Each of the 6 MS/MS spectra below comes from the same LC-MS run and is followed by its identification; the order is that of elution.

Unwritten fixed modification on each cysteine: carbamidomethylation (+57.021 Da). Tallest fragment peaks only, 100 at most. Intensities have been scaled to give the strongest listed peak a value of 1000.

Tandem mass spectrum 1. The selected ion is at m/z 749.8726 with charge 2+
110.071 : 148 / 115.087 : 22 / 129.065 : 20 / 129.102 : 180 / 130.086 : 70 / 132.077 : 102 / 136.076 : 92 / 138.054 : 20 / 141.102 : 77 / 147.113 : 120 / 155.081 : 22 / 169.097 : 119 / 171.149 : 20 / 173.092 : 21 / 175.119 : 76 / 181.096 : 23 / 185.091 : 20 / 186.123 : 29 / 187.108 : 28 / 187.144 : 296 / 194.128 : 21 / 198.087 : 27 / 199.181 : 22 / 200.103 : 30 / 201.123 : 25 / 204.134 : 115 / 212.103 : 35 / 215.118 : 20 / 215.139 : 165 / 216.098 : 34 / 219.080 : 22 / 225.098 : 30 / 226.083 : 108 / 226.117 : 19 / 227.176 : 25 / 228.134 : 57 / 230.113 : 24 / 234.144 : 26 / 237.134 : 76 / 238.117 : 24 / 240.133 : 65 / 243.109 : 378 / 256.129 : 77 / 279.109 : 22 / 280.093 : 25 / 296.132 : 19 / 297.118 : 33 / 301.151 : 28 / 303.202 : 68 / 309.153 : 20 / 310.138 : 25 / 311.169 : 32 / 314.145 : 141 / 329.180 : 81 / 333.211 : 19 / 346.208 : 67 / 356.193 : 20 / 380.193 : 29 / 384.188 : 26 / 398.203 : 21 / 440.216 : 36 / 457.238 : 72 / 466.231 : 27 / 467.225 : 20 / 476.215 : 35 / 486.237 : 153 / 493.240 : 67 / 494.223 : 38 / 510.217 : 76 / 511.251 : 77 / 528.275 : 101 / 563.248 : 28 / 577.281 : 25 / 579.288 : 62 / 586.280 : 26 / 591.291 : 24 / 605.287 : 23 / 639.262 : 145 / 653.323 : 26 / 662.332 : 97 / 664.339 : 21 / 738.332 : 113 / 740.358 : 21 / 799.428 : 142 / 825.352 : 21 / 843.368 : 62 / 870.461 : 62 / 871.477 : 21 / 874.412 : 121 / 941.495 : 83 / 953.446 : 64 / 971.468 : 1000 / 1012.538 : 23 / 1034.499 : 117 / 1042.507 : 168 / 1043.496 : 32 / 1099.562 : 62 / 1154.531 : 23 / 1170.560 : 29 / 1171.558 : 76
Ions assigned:
129.102,y1-H2O
130.086,y1-NH3
147.113,y1
187.144,a2
215.139,b2
234.144,y2
310.138,internal PPD
311.169,b3-H2O
314.145,internal NQA
329.180,b3
333.211,y3
356.193,internal LNQ
440.216,b4-NH3
457.238,b4
486.237,y9^2
510.217,internal PPDAE
511.251,b5-NH3
528.275,b5
591.291,y5
639.262,internal PPDAEE
662.332,y6
874.412,y8
953.446,y9-H2O
971.468,y9
1042.507,y10
1170.560,y11
Sequence: TLNQAPPDAEEVSK
Certainty: very strong

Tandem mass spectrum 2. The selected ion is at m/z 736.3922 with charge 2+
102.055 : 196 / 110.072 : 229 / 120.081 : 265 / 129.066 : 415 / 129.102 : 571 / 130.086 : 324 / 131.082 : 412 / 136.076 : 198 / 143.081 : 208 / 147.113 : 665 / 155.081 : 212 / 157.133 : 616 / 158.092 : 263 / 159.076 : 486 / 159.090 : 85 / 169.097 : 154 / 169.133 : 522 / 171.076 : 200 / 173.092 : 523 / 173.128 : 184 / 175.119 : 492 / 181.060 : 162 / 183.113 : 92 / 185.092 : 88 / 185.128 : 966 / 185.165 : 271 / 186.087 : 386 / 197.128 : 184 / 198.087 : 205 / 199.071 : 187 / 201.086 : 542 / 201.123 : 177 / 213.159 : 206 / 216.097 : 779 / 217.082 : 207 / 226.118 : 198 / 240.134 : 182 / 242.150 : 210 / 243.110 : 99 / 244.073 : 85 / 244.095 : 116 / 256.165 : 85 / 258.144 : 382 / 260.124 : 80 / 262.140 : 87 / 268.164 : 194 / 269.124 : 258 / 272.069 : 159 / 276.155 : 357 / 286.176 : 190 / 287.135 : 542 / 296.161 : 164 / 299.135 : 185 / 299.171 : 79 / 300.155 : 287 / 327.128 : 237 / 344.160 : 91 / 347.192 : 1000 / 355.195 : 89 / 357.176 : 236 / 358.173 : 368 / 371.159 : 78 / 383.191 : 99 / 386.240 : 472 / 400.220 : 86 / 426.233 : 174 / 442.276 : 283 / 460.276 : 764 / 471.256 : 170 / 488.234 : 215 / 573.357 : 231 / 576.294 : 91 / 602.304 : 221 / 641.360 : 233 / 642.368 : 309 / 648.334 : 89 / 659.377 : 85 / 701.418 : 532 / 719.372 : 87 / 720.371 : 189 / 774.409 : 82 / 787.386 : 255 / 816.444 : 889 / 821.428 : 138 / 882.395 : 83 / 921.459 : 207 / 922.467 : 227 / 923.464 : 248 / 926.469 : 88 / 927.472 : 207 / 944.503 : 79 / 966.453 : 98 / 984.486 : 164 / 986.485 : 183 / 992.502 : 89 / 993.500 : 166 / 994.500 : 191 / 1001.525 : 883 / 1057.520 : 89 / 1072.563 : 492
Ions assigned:
102.055,imm(E)
129.102,y1-H2O
130.086,y1-NH3
147.113,y1
157.133,a2
185.128,b2
242.150,internal GAI
243.110,internal NAG
258.144,y2-H2O
268.164,b3-H2O
269.124,internal ATN-H2O
276.155,y2
286.176,b3
287.135,internal ATN
347.192,y3
357.176,internal N(+0.98)GAI
358.173,internal ATNA
383.191,b4-NH3
400.220,b4
460.276,y4
471.256,b5
573.357,y5
701.418,y7
816.444,y8
882.395,b10-NH3
927.472,y9-NH3
944.503,y9
994.500,b11-H2O
1001.525,y10
1072.563,y11
Sequence: IATNAGQN(+0.98)GAIIAEK
Certainty: very strong

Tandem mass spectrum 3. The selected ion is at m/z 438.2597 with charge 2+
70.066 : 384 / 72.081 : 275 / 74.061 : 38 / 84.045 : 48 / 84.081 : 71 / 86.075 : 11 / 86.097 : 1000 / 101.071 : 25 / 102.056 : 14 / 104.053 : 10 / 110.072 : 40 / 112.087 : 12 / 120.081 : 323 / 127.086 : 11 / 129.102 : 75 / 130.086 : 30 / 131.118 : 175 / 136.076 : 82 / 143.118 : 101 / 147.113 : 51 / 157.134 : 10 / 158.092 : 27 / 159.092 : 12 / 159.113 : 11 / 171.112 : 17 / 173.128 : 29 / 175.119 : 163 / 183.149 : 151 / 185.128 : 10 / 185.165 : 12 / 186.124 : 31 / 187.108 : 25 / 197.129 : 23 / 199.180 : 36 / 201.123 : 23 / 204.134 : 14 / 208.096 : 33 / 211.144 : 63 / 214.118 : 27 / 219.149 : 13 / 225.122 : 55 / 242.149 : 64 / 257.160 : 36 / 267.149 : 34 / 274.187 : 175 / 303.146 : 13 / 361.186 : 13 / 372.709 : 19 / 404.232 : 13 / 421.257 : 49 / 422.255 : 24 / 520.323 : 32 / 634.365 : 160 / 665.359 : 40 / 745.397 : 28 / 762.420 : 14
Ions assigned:
72.081,imm(V)
84.045,imm(Q-NH3)
86.097,imm(L/I)
101.071,imm(Q)
112.087,imm(R-NH3)
120.081,imm(F)
158.092,y1-NH3
175.119,y1
186.124,internal NV-CO
214.118,internal NV
225.122,b2-NH3
242.149,b2
257.160,y2-NH3
274.187,y2
361.186,internal NVF
404.232,y3-NH3
421.257,y3
520.323,y4
634.365,y5
745.397,y6-NH3
762.420,y6
Sequence: LQNVFVR
Certainty: very strong

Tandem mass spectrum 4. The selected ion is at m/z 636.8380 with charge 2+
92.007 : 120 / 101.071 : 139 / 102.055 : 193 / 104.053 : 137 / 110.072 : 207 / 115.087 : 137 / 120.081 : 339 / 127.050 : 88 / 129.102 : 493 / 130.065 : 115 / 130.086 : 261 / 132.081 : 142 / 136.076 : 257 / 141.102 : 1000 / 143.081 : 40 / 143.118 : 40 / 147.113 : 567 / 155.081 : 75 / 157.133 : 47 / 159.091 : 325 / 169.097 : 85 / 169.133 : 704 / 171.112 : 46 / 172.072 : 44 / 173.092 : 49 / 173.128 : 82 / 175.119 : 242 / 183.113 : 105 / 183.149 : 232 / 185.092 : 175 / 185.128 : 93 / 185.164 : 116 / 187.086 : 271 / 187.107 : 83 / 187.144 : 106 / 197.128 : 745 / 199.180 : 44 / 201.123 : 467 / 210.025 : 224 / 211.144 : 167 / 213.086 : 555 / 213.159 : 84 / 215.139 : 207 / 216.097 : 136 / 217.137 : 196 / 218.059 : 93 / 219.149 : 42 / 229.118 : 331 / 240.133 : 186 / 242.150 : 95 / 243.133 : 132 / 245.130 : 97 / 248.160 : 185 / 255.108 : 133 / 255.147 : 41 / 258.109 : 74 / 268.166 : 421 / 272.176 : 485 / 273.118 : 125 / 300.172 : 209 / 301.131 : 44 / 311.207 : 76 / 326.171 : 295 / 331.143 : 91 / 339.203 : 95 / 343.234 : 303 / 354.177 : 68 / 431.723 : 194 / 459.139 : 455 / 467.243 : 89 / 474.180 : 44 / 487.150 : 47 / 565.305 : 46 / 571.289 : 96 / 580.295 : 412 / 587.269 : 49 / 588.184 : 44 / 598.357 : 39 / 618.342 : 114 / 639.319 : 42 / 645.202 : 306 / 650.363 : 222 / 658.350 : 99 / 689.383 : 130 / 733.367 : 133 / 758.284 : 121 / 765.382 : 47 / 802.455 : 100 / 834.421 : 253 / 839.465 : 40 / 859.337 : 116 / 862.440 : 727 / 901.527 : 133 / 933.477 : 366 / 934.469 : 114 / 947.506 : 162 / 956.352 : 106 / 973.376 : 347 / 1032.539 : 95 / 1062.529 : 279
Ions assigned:
101.071,imm(Q)
102.055,imm(E)
129.102,y1-H2O
130.086,y1-NH3
147.113,y1
183.149,a2
211.144,b2
248.160,y2
326.171,b3
343.234,y3-H2O
571.289,y10-H2O^2
580.295,y10^2
618.342,y5
733.367,y6
834.421,y7
947.506,y8
1062.529,y9
Sequence: LPDLTDEQITK
Certainty: very strong

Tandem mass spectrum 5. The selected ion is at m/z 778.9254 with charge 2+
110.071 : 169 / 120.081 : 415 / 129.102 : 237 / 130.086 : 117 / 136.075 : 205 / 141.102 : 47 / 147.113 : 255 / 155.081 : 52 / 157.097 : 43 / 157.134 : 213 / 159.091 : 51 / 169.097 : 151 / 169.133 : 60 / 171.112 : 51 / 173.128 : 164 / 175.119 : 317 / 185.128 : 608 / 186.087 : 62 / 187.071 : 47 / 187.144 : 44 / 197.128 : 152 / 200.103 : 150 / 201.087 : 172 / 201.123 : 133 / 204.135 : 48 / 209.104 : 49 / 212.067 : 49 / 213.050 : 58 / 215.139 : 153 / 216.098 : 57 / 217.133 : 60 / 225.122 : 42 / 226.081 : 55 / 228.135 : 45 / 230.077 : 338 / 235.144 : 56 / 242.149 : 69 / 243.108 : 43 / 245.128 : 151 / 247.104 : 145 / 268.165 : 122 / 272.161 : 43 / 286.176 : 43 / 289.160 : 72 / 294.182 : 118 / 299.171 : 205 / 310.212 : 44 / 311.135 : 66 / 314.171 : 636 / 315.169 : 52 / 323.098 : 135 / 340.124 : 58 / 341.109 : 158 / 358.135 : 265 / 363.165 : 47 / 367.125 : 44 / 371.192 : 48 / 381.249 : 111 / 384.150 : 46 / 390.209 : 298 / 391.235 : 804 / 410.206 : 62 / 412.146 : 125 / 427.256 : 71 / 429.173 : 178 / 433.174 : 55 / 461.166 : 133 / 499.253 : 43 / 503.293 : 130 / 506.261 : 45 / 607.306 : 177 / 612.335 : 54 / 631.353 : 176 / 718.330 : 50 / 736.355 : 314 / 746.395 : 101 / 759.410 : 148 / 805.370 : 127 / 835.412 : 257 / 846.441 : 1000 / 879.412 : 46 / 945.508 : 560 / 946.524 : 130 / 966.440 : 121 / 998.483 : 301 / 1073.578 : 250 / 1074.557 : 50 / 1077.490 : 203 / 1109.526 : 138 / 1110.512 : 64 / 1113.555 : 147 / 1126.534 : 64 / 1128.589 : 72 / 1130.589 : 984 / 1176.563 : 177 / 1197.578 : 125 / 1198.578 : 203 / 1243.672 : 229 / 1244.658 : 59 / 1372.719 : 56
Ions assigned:
157.134,a2
175.119,y1
185.128,b2
286.176,a3
289.160,y2
299.171,internal LGQ
314.171,b3
315.169,internal QVS
371.192,internal AELG
390.209,y3
427.256,b4
503.293,y4
612.335,b6
631.353,y5
759.410,y6
846.441,y7
945.508,y8
1073.578,y9
1113.555,y10-NH3
1130.589,y10
1243.672,y11
1372.719,y12
Sequence: IAELGQVSQQITNR
Certainty: very strong

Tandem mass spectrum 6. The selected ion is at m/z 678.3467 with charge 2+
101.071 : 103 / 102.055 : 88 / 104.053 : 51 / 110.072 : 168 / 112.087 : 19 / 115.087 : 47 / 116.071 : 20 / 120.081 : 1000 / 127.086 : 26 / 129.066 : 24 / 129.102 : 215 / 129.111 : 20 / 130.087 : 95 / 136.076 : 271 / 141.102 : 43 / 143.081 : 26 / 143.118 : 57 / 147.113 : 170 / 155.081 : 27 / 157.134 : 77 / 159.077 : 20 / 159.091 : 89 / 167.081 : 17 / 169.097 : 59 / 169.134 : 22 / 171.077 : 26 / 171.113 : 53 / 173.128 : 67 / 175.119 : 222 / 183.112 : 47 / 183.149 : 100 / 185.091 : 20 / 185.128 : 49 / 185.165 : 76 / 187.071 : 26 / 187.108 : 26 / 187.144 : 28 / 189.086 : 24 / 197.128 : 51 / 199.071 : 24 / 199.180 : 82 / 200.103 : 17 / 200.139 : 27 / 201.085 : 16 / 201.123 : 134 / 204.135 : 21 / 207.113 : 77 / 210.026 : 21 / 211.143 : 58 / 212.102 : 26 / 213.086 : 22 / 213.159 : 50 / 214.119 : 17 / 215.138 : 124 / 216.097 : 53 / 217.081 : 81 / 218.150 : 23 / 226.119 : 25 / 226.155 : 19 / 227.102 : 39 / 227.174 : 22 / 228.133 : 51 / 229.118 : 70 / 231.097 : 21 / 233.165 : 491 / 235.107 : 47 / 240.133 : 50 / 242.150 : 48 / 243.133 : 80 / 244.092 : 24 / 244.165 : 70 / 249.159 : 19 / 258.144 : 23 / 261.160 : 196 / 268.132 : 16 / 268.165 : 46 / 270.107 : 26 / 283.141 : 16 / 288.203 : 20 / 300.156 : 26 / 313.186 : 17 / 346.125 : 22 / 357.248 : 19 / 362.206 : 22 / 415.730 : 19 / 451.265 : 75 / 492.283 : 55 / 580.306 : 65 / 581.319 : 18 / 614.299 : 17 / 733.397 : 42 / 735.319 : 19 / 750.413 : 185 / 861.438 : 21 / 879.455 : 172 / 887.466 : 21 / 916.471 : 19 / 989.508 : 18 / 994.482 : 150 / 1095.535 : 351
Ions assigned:
102.055,imm(E)
112.087,imm(R-NH3)
120.081,imm(F)
136.076,imm(Y)
143.118,internal GI-CO
159.077,internal EG-CO
171.113,internal GI
175.119,y1
187.071,internal EG
187.144,internal LT-CO
189.086,internal TD-CO
197.128,internal LT-H2O
199.071,internal TD-H2O
215.138,internal LT
217.081,internal TD
233.165,a2
243.133,internal IE
261.160,b2
288.203,y2
300.156,internal EGI
346.125,internal TDE
362.206,b3
451.265,y3
580.306,y4
750.413,y6
861.438,y7-H2O
879.455,y7
994.482,y8
1095.535,y9
Sequence: FLTDEGIEYLR
Certainty: very strong

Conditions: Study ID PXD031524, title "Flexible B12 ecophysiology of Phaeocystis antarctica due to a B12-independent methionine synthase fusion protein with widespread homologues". The specimen is from Phaeocystis antarctica. The study examines how the Antarctic haptophyte Phaeocystis antarctica responds to a matrix of iron and vitamin B12 conditions, testing whether it requires B12. Cultures were analysed by label-free shotgun proteomics with proteogenomics, which detected a B12-independent methionine synthase fusion protein (MetE-fusion). The proteins underwent trypsin digestion. Measurements were performed with Q Exactive as the instrument.